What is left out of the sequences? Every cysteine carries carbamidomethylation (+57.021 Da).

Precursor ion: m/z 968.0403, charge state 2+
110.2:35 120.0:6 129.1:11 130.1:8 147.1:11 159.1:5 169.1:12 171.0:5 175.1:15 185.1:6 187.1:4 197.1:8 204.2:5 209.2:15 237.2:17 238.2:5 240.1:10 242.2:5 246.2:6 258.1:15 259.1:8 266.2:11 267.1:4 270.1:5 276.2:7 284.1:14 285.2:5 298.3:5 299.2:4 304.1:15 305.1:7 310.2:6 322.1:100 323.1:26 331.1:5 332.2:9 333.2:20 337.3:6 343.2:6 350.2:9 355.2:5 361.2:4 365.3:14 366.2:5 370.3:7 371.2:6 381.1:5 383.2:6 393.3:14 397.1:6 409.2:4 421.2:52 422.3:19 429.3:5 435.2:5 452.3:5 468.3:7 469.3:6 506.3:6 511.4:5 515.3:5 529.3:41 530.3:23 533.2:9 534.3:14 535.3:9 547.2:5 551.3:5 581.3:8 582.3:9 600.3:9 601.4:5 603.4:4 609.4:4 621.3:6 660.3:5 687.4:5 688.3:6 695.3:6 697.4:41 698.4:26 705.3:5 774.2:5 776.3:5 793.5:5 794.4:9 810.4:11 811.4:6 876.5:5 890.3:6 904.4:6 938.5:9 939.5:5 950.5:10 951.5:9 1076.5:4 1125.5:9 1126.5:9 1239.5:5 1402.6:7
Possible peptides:
- ALHVISGDQGFLPAPVSVK: 99%
Mods: none
Formula: C89H143N23O25
Calculated mass: 1934.0625 Da
Precursor error: +1.8 ppm
Matched intensity: 45%
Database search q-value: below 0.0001
Measured neutral mass: 1934.066 Da
Peaks accounted for:
mz,ion
322.1,b3
421.2,b4
529.3,y5
697.4,y7
110.2,immonium H
333.2,y3
422.3,b4 iso1
304.1,b3-18
393.3,a4
534.3,b5
129.1,y1-18
147.1,y1
810.4,y8
582.3,y6-18
600.3,y6
1125.5,b11
811.4,y8 iso1
621.3,b6
904.4,b9-17
246.2,y2
185.1,b2
120.0,immonium F
506.3,a5
511.4,y5-18
660.3,b7-18
603.4,b6-18

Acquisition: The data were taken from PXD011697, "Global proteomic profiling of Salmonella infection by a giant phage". The specimen is from Salmonella phage SPN3US. Recorded for this sample: material: cells; medium: M9CA medium with glucose. Proteins were digested with trypsin. MS/MS acquired on Orbitrap Fusion Lumos. Low-resolution MS/MS; allow 0.5 m/z on fragment masses.